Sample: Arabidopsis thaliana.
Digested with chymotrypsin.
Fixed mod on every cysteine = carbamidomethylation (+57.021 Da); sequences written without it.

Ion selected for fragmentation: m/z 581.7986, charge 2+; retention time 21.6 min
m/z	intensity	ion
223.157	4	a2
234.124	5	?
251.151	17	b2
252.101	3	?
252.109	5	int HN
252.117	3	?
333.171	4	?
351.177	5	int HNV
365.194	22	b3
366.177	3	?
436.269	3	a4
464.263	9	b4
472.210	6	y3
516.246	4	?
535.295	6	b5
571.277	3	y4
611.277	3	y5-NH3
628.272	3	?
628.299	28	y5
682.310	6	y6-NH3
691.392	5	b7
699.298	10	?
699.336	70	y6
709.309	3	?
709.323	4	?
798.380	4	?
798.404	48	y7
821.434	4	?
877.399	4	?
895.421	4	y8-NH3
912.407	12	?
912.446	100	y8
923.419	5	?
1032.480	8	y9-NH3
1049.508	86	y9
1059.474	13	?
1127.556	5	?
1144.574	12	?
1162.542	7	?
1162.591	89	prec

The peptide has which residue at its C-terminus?
It is arginine (R).

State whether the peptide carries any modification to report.
Modifications to report: none.

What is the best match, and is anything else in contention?
IHNVAGVCHR (0.99)